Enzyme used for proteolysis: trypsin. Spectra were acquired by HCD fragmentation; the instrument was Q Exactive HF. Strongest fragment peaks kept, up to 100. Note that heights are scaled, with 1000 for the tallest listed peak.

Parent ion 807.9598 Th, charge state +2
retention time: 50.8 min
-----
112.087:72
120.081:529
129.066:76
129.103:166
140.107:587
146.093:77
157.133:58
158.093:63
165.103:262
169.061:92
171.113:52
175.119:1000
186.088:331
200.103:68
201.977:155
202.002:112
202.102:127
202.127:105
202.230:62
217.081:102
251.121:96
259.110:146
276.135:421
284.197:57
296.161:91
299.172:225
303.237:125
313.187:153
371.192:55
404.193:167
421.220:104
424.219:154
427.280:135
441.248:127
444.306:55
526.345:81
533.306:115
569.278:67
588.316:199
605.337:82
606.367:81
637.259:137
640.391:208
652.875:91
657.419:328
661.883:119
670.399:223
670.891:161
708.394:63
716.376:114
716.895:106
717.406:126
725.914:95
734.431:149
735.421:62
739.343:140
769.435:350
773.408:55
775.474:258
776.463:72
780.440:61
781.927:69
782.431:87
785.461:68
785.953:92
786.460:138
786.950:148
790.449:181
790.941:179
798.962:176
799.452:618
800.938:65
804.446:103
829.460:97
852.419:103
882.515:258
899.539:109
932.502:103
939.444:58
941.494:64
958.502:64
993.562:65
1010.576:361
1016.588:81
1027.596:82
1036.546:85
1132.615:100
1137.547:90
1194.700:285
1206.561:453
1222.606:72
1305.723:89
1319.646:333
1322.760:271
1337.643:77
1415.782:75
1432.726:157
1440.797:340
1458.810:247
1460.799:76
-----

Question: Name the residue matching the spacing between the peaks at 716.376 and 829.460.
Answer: The peaks are 113.084 apart, matching leucine or isoleucine (L/I) with residue mass 113.084.

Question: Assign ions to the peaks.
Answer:
y1 +R	175.12
y3 +LR	444.31
y5 +NV	657.42
y6 +E	786.46
y7 +I	899.54
y8 +Q	1027.60
y9 2+ +K(prop)	606.37
y10 2+ +Q	670.40
y11 2+ +Q	734.43
b2 +FQ	276.14
b3 +Q	404.19
b4 +K(prop)	588.32
b5 +Q	716.38
b6 +I	829.46
b7 +E	958.50
b11	1440.80
y1-NH3	158.09
y3-NH3	427.28
y4-NH3	526.35
y5-NH3	640.39
y6-NH3	769.44
y7-NH3	882.52
y8-NH3	1010.58
y9-NH3	1194.70
y10-NH3	1322.76
y10-NH3 2+	661.88
y11-NH3 2+	725.91
b2-NH3	259.11
precursor-H2O 2+	798.96
precursor-NH3 2+	799.45
int QK(prop)	313.19
int QIE	371.19
int QQK(prop)	441.25
imm. R-NH3	112.09
imm. F	120.08

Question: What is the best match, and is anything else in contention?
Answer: FQQK(prop)QIENVLRR
ID confidence: good
Not ruled out: none found

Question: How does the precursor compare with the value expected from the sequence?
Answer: The theoretical value, m/z 807.9574, yields a relative error of +3.0 ppm.

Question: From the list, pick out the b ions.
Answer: b2, b3, b4, b5, b6, b7 and b11.

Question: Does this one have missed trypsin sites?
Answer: missed=1; after R11.

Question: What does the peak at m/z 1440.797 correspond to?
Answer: The peak at m/z 1440.797 belongs to b11, i.e. the first 11 residues (FQQKQIENVLR), charge 1+.